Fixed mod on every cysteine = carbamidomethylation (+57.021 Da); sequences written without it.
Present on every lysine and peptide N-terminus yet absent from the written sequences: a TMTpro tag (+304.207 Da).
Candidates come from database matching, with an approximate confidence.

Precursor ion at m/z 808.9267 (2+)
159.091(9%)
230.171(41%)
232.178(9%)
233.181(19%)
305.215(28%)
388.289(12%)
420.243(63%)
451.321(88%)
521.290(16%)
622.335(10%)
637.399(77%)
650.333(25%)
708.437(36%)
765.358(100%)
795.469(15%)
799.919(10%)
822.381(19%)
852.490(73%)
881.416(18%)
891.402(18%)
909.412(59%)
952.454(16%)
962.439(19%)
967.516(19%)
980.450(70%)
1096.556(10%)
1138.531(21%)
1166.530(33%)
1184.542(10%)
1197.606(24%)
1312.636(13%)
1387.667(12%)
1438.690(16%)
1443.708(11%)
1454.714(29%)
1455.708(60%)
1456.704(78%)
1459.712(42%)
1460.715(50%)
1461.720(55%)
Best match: DTEDGSAWK
Conf.: 0.99
Chemical formula: C58[13C]14H111N13[15N]4O24
Precursor mass error: +3.1 ppm
Matched intensity: 66%
Backbone bonds with an ion: 8 of 8
Protein match: Na(+)/H(+) exchange regulatory cofactor NHE-RF2 (NHERF2, Q15599)
Residues: 283-291
Observed mass: 1615.839 Da
Order not shown by the fragments: none
Ion assignments:
y1: 451.321
y2: 637.399
y3: 708.437
y4: 795.469
y5: 852.490
y6: 967.516
y7: 1096.556
y8: 1197.606
b1: 420.243
b2: 521.290
b3: 650.333
b4: 765.358
b5: 822.381
b6: 909.412
b7: 980.450
b8: 1166.530
b6-H2O: 891.402
b7-H2O: 962.439
a3: 622.335
a6: 881.416
a7: 952.454
a8: 1138.531
prec-H2O(2+): 799.919
immonium W: 159.091
intact tag: 305.215

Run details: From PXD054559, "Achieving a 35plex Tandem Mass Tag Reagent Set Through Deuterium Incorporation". Sample origin: Homo sapiens. Experimental condition: material: cells. Proteolysis: trypsin. The spectra were recorded with HCD fragmentation.